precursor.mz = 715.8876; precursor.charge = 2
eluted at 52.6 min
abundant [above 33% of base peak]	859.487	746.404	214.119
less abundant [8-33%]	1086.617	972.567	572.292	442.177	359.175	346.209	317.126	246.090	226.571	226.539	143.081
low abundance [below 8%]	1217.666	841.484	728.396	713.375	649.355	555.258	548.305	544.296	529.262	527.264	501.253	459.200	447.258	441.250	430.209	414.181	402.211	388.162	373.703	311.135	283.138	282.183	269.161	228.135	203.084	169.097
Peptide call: AAAMNIIPTTTGAAK
How sure: 99%
Competing matches: none found
Formula: C61H107N17O20S | Calculated mass: 1429.7599 Da | Mass error: +0.5 ppm | Explained intensity: 81% | Cleavages seen: 10 of 14 | Protein match: Glyceraldehyde-3-phosphate dehydrogenase (SAMN02745226_01588, A0A1M7T5U4) | Measured neutral mass: 1429.761 Da | Order not fixed by the main ion series: G12-K15
Fragment annotation: 143.081 (b2); 203.084 (int. AM); 214.119 (b3); 228.135 (int. NI); 246.090 (int. MN); 317.126 (int. AMN); 346.209 (y4); 359.175 (int. MNI); 373.703 (y8^2); 388.162 (int. AAMN); 430.209 (int. AMNI); 442.177 (b5-NH3); 447.258 (y5); 459.200 (b5); 529.262 (int. PTTTGA); 544.296 (a6); 548.305 (y6); 555.258 (b6-NH3); 572.292 (b6); 649.355 (y7); 728.396 (y8-H2O); 746.404 (y8); 841.484 (y9-H2O); 859.487 (y9); 972.567 (y10); 1086.617 (y11); 1217.666 (y12)

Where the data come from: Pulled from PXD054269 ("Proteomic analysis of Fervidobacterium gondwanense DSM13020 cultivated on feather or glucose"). Sampled organism(s): Fervidobacterium gondwanense DSM 13020. Enzyme used for proteolysis: trypsin. The experiment used Orbitrap Exploris 480 as its mass spectrometer.